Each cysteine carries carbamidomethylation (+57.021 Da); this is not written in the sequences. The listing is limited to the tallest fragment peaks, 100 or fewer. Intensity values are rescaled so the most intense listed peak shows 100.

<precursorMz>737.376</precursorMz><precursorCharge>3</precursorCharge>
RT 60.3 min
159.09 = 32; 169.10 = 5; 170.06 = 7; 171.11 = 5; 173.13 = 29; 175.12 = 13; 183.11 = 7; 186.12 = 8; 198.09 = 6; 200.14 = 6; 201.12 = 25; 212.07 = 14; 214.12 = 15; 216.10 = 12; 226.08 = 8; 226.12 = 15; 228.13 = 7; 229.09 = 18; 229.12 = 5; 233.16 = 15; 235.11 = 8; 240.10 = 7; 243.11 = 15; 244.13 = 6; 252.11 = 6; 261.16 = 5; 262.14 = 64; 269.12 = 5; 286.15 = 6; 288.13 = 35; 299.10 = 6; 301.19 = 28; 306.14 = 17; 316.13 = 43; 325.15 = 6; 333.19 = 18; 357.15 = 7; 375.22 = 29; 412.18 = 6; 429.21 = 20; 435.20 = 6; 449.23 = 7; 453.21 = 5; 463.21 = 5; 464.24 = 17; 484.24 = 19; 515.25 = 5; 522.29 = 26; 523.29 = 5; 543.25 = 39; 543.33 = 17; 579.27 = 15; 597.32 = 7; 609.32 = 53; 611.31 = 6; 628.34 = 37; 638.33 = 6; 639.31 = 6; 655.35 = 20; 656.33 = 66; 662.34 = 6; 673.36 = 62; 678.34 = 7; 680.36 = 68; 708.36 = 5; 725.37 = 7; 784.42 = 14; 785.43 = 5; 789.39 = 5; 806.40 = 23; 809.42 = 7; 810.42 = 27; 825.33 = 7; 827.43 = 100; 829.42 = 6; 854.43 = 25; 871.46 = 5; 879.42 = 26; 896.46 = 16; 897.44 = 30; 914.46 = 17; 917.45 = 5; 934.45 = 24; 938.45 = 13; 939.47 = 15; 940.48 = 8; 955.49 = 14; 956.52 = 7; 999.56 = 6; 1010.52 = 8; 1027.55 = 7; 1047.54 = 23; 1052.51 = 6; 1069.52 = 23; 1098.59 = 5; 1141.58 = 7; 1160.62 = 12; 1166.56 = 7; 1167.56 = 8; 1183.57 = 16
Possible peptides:
* EREQIK(+43.01)SLNNQFASFIDK [confident]
Modifications: carbamylation on K6; Formula: C96H152N28O32; Bonds covered: 13 of 17; From protein: Keratin, type II cytoskeletal 1 (KRT1, P04264); Position in protein: 180-197; Organism: Homo sapiens
Peaks accounted for: 173.13 [int SL-CO] | 183.11 [int SL-H2O] | 200.14 [int LN-CO] | 201.12 [int SL] | 228.13 [int LN] | 229.09 [int NN] | 229.12 [int ID] | 233.16 [int FI-CO] | 235.11 [int SF] | 243.11 [int NQ] | 244.13 [y2-H2O] | 261.16 [int FI] | 262.14 [y2] | 269.12 [b2-NH3] | 286.15 [b2] | 288.13 [int FAS-H2O] | 306.14 [int FAS] | 357.15 [int NNQ] | 375.22 [y3] | 429.21 [int SLNN] | 449.23 [b7-NH3^2] | 453.21 [int FASF] | 515.25 [a4] | 522.29 [y4] | 543.25 [b4] | 609.32 [y5] | 628.34 [a5] | 638.33 [b5-H2O] | 639.31 [b5-NH3] | 656.33 [b5] | 662.34 [y6-H2O] | 680.36 [y6] | 809.42 [b6-H2O] | 810.42 [b6-NH3] | 827.43 [b6] | 896.46 [b7-H2O] | 897.44 [b7-NH3] | 914.46 [b7] | 938.45 [y8-NH3] | 939.47 [y8-NH3 M+1] | 955.49 [y8] | 999.56 [a8] | 1010.52 [b8-NH3] | 1027.55 [b8] | 1052.51 [y9-NH3] | 1069.52 [y9] | 1141.58 [b9] | 1166.56 [y10-NH3] | 1167.56 [y10-NH3 M+1] | 1183.57 [y10]

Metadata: Organism(s): Homo sapiens. The sample: strain: HEK293; material: NOX4 co-immunoprecipitate from cell lysate; treatment: bait: anti-NOX4 antibody; mixed: NOX4 overexpressing versus control HEK293 cells; fraction: gel slice 05. The protease used was trypsin. MS/MS fragmentation: HCD.